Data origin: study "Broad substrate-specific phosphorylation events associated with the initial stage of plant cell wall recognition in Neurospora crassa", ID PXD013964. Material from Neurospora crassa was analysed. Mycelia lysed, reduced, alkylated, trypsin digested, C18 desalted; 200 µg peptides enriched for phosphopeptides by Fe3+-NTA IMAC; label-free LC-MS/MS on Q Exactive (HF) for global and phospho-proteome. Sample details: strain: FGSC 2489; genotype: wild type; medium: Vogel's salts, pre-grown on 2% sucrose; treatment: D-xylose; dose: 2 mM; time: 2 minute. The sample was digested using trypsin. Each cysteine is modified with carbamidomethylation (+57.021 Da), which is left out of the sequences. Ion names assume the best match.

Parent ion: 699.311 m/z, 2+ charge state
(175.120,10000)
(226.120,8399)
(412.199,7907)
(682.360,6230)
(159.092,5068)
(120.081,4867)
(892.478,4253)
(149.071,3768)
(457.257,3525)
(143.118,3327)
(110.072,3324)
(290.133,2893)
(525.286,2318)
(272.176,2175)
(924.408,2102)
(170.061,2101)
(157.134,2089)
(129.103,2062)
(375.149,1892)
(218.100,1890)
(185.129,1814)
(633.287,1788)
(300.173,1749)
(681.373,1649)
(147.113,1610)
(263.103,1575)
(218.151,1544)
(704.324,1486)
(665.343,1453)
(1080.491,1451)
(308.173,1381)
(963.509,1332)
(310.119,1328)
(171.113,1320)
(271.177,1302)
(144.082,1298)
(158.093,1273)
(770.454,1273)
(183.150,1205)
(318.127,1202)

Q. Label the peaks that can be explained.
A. 147.113 is y1 +K, 218.151 is y2 +A, 633.287 is y6, 704.324 is y7 +A, 924.408 is y9 +GY, 1080.491 is y11 +GV, 318.127 is b2 +WM, 375.149 is b3 +G, 129.103 is y1-18, 290.133 is a2, 159.092 is immonium W

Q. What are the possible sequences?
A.
#1 WMGVGYAANDDAK | 99%

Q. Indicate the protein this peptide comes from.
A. 1,3-beta-glucanosyltransferase (gel-3, Q1K677), residues 192 to 204.

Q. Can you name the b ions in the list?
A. b2 and b3.